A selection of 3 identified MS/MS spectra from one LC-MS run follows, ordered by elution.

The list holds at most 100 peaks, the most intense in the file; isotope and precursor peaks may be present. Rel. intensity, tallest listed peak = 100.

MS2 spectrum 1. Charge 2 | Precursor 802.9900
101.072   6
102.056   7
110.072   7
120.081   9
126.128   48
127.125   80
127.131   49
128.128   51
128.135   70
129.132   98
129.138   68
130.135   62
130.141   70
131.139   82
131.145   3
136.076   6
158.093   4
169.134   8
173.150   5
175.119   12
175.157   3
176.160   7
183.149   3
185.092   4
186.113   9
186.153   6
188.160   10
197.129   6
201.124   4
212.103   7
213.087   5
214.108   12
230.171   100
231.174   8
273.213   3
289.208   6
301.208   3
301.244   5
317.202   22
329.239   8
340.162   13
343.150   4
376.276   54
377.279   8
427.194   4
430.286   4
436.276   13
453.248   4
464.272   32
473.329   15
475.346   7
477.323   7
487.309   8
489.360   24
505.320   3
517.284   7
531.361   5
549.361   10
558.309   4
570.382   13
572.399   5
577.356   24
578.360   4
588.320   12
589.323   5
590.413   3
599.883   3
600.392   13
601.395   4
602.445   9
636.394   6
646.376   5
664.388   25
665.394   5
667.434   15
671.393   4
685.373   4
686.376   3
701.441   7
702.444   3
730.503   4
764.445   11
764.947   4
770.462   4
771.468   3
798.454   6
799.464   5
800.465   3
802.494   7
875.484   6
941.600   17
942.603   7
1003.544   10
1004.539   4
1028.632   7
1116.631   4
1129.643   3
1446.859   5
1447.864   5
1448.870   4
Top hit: (+229.16)-SFLSPNQILK(+229.16) [90%]
Fragment ions: 101.07 = immonium Q, 120.08 = immonium F, 126.13 = reporter, 127.13 = reporter, 127.13 = reporter, 128.13 = reporter, 128.14 = reporter, 129.13 = reporter, 129.14 = reporter, 130.14 = reporter, 130.14 = reporter, 131.14 = reporter, 131.15 = reporter, 230.17 = cleaved tag, 231.17 = cleaved tag 13C, 289.21 = a1, 317.20 = b1, 340.16 = internal PNQ, 376.28 = y1, 377.28 = y1 13C, 427.19 = internal SPNQ, 436.28 = a2, 453.25 = internal PNQI, 464.27 = b2, 489.36 = y2, 549.36 = a3, 577.36 = b3, 578.36 = b3 13C, 602.45 = y3, 636.39 = a4, 646.38 = b4-H2O, 664.39 = b4, 665.39 = b4 13C, 730.50 = y4, 875.48 = b6, 941.60 = y6, 942.60 = y6 13C, 1003.54 = b7, 1004.54 = b7 13C, 1028.63 = y7, 1116.63 = b8

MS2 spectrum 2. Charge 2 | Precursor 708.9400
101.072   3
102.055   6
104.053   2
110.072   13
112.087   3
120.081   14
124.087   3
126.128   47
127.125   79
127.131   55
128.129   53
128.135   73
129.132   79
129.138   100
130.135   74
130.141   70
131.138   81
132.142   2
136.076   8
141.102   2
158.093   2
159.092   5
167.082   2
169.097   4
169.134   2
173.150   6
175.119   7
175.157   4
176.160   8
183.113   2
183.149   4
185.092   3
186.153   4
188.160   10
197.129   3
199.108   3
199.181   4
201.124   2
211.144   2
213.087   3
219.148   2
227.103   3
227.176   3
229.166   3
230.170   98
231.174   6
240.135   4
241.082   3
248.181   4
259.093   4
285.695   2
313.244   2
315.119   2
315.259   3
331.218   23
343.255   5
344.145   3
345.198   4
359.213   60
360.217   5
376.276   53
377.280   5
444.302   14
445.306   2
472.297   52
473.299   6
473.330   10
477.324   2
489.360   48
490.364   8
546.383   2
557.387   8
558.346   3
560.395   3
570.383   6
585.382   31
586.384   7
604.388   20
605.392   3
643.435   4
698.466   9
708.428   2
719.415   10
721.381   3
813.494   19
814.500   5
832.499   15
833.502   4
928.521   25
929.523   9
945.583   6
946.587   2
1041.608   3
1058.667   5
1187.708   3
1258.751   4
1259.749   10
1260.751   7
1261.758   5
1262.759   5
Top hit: (+229.16)-ELILDDLK(+229.16) [99%]
Fragment ions: 102.06 = immonium E, 126.13 = reporter, 127.13 = reporter, 127.13 = reporter, 128.13 = reporter, 128.14 = reporter, 129.13 = reporter, 129.14 = reporter, 130.14 = reporter, 130.14 = reporter, 131.14 = reporter, 132.14 = reporter 13C, 199.18 = internal LI-CO, 227.18 = internal LI, 230.17 = cleaved tag, 231.17 = cleaved tag 13C, 331.22 = a1, 344.15 = internal LDD, 359.21 = b1, 360.22 = b1 13C, 376.28 = y1, 377.28 = y1 13C, 444.30 = a2, 445.31 = a2 13C, 472.30 = b2, 473.30 = b2 13C, 489.36 = y2, 490.36 = y2 13C, 557.39 = a3, 585.38 = b3, 586.38 = b3 13C, 604.39 = y3, 605.39 = y3 13C, 698.47 = b4, 719.42 = y4, 813.49 = b5, 814.50 = b5 13C, 832.50 = y5, 833.50 = y5 13C, 928.52 = b6, 929.52 = b6 13C, 945.58 = y6, 946.59 = y6 13C, 1041.61 = b7, 1058.67 = y7

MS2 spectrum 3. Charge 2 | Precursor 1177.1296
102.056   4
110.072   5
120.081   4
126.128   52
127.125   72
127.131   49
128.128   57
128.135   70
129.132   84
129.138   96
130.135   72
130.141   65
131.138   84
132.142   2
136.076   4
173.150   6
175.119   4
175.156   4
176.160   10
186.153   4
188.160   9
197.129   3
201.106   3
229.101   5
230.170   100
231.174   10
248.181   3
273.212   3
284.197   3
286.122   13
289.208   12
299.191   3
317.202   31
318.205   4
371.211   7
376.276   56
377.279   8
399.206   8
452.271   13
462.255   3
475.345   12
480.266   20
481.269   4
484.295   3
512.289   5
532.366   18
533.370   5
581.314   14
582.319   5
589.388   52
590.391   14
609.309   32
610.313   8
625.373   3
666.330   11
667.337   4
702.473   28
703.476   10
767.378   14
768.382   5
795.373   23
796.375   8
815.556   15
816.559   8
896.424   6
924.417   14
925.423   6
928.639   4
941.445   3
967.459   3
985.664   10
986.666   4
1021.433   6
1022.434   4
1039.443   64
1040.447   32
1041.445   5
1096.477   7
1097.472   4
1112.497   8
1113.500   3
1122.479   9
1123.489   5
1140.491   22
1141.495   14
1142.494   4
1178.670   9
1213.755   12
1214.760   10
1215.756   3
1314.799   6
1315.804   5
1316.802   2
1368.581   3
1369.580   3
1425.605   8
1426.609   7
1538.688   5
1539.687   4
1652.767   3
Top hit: (+229.16)-SYEGEEDTPMGLLLGGVK(+229.16) [99%]
Fragment ions: 102.06 = immonium E, 126.13 = reporter, 127.13 = reporter, 127.13 = reporter, 128.13 = reporter, 128.14 = reporter, 129.13 = reporter, 129.14 = reporter, 130.14 = reporter, 130.14 = reporter, 131.14 = reporter, 132.14 = reporter 13C, 136.08 = immonium Y, 201.11 = internal PM-CO, 229.10 = internal PM, 230.17 = cleaved tag, 231.17 = cleaved tag 13C, 284.20 = internal GLL, 286.12 = internal PMG, 289.21 = a1, 317.20 = b1, 318.21 = b1 13C, 376.28 = y1, 377.28 = y1 13C, 399.21 = internal PMGL, 452.27 = a2, 462.26 = b2-H2O, 475.35 = y2, 480.27 = b2, 481.27 = b2 13C, 512.29 = internal PMGLL, 532.37 = y3, 533.37 = y3 13C, 581.31 = a3, 582.32 = a3 13C, 589.39 = y4, 590.39 = y4 13C, 609.31 = b3, 610.31 = b3 13C, 625.37 = internal PMGLLL, 666.33 = b4, 667.34 = b4 13C, 702.47 = y5, 703.48 = y5 13C, 767.38 = a5, 768.38 = a5 13C, 795.37 = b5, 796.38 = b5 13C, 815.56 = y6, 816.56 = y6 13C, 896.42 = a6, 924.42 = b6, 925.42 = b6 13C, 928.64 = y7, 985.66 = y8, 986.67 = y8 13C, 1021.43 = b7-H2O, 1022.43 = b7-H2O 13C, 1039.44 = b7, 1040.45 = b7 13C, 1041.45 = b7 13C2, 1112.50 = a8, 1113.50 = a8 13C, 1122.48 = b8-H2O, 1123.49 = b8-H2O 13C, 1140.49 = b8, 1141.50 = b8 13C, 1142.49 = b8 13C2, 1213.76 = y10, 1214.76 = y10 13C, 1215.76 = y10 13C2, 1314.80 = y11, 1315.80 = y11 13C, 1316.80 = y11 13C2, 1368.58 = b10, 1369.58 = b10 13C, 1425.61 = b11, 1426.61 = b11 13C, 1538.69 = b12, 1539.69 = b12 13C

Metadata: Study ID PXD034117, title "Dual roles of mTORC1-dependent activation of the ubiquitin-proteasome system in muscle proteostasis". Organism(s): Mus musculus. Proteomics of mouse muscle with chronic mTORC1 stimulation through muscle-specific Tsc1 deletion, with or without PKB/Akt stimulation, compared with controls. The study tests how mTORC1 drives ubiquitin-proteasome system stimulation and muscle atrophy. Recorded for this sample: material: skeletal muscle. Digested with trypsin. The peptides were measured on Q Exactive HF.